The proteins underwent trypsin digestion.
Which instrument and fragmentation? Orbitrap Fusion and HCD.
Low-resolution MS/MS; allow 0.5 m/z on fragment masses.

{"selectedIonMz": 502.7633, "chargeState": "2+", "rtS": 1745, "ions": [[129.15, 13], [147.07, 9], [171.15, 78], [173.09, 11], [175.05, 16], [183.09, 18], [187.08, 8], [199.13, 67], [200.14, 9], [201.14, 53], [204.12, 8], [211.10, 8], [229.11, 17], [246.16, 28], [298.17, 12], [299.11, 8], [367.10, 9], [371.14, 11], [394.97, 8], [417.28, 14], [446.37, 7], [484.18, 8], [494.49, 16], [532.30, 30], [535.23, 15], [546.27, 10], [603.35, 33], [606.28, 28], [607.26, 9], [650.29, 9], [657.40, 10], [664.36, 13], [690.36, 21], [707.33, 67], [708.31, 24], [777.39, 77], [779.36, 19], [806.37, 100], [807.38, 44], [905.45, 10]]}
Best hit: VVVTAC[+71.0371]DAR
Estimated confidence: likely
Measured neutral mass: 1003.512 Da
Annotated peaks:
| m/z | ion |
|---|---|
| 171.15 | a2 |
| 175.05 | y1 |
| 199.13 | b2 |
| 229.11 | y2-NH3 |
| 246.16 | y2 |
| 298.17 | b3 |
| 535.23 | y4 |
| 606.28 | y5 |
| 607.26 | y5 iso1 |
| 707.33 | y6 |
| 708.31 | y6 iso1 |
| 806.37 | y7 |
| 807.38 | y7 iso1 |
| 905.45 | y8 |